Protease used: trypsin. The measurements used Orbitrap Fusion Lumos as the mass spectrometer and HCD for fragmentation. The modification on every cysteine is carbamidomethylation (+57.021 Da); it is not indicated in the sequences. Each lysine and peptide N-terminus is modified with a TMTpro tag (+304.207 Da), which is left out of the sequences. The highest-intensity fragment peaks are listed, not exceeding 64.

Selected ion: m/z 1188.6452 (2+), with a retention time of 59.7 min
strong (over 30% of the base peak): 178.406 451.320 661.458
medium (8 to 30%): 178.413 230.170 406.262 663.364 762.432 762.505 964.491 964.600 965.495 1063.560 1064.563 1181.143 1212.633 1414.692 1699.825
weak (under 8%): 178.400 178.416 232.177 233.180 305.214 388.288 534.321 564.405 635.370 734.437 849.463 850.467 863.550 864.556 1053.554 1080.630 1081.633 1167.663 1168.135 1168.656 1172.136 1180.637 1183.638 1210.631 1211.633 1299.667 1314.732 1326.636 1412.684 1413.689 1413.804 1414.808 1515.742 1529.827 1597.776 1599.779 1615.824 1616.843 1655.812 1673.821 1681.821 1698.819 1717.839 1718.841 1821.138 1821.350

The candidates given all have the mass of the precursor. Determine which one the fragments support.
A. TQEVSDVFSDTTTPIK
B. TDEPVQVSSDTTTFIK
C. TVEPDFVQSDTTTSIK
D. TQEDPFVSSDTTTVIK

Candidate A, TQEVSDVFSDTTTPIK. The counts of b and y ions that match are 15 for A, 3 for B, 3 for C and 7 for D.

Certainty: 99%
Peak labels: 661.46 is y3, 451.32 is y1, 964.49 is b6, 663.36 is b3, 762.43 is b4, 1063.56 is b7, 406.26 is b1, 762.51 is y4, 1212.63 is b8+2i, 964.60 is y6, 1211.63 is b8+i, 305.21 is tag ion, 534.32 is b2, 1210.63 is b8, 635.37 is a3, 734.44 is a4, 849.46 is b5, 863.55 is y5, 564.41 is y2, 1412.68 is b10